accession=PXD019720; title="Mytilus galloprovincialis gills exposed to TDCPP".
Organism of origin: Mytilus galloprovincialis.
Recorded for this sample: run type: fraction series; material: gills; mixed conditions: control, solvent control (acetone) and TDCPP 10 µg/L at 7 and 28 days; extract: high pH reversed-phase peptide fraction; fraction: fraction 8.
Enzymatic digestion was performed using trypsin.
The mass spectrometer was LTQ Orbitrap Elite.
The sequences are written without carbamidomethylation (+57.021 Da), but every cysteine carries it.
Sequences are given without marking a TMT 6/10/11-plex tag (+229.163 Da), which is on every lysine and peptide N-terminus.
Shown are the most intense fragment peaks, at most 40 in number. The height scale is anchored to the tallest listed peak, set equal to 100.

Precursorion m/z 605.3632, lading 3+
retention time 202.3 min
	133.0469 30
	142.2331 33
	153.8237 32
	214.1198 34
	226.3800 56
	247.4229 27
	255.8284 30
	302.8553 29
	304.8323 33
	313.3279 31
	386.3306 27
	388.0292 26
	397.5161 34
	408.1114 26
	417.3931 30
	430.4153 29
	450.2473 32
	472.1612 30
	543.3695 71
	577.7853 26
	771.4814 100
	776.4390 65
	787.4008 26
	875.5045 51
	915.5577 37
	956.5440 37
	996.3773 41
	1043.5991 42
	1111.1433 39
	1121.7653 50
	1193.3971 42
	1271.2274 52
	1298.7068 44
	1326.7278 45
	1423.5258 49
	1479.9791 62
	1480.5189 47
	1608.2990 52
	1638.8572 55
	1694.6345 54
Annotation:
450.25,y3 +FQR
776.44,y6 +NLV
875.50,y7 +V
1043.60,y9 +PA
543.37,b3 +SLL
771.48,b5 +LD
Candidate: SLLLDPAVNLVFQR (0.90)
Elemental formula: C81[13C]4H141N20[15N]O22 | Monoisotopic mass: 1813.0665 Da | Bond coverage: 5 of 13 | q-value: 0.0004 | Source protein: Pre-mRNA-splicing regulator WTAP (MGAL_10B071733, A0A8B6BUD6) | Species: Mytilus galloprovincialis | Observed mass: 1813.068 Da